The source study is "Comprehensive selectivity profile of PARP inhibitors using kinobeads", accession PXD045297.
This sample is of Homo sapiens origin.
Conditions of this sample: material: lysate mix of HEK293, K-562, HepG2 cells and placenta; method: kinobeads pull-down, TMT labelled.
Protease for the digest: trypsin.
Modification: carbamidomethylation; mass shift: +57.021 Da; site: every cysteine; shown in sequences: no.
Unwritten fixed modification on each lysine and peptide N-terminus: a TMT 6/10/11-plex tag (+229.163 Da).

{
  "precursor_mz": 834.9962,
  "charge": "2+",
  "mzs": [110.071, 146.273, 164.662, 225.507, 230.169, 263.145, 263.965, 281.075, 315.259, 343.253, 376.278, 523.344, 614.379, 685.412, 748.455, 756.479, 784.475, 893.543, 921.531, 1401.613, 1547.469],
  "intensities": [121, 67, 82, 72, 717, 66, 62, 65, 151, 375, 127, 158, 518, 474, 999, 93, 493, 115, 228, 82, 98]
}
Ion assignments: 376.278 (y1 +K); 523.344 (y2 +F); 748.455 (y4 +PQ); 343.253 (b1 +L); 614.379 (b4 +VGD); 685.412 (b5 +A); 784.475 (b6 +V); 921.531 (b7 +H); 315.259 (a1); 756.479 (a6); 893.543 (a7); 110.071 (imm. H); 230.169 (whole tag)
Candidate: LVGDAVHPQFK
Assignment confidence: 99%
Elemental formula: C72[13C]8H127N17[15N]2O19 | Precursor mass error: +0.8 ppm | Explained intensity: 89% | Backbone bonds with an ion: 7 of 10 | Source protein: Isochorismatase domain-containing protein 2 (ISOC2, Q96AB3) | Neutral mass: 1667.978 Da | Cleavage: one end was not made by the enzyme